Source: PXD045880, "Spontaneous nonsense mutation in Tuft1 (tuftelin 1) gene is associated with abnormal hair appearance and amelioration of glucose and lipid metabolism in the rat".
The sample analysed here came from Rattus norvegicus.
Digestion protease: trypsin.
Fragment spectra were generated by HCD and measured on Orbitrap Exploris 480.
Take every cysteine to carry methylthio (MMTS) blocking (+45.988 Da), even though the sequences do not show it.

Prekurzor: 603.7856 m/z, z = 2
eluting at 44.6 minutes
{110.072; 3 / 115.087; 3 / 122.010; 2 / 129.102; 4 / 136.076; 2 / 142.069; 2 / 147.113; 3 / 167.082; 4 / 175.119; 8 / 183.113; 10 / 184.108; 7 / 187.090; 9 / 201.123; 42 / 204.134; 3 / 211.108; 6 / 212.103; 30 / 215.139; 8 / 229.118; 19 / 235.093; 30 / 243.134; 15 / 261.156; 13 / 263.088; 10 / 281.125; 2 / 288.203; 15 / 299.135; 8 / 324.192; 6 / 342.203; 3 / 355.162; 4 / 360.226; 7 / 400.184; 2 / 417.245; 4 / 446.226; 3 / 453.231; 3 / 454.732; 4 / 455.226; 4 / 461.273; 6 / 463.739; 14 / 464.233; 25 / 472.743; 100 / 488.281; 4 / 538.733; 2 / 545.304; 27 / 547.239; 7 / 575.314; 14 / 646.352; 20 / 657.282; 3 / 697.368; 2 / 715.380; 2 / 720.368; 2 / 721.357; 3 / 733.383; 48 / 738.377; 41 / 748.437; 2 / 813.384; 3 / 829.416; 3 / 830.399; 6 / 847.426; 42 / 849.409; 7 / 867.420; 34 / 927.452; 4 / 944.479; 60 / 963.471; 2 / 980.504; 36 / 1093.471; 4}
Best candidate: LCPNSTGAEIR (prob. 99%)
PTMs: only the fixed ones; Theoretical neutral mass: 1205.5533 Da; Precursor error: +2.8 ppm; Protein's organism: Rattus norvegicus; Neutral mass: 1205.557 Da
Peaks accounted for: 175.119 is y1, 184.108 is int(PN-28), 212.103 is int(PN), 215.139 is int(EI-28), 235.093 is a2, 243.134 is int(EI), 263.088 is b2, 281.125 is int(PNS-18), 288.203 is y2, 299.135 is int(PNS), 400.184 is int(PNST), 417.245 is y3, 463.739 is y9-18^2, 464.233 is y9-17^2, 472.743 is y9^2, 488.281 is y4, 538.733 is y10-17^2, 545.304 is y5, 547.239 is y10^2, 646.352 is y6, 715.380 is y7-18, 733.383 is y7, 829.416 is y8-18, 830.399 is y8-17, 847.426 is y8, 927.452 is y9-17, 944.479 is y9, 1093.471 is y10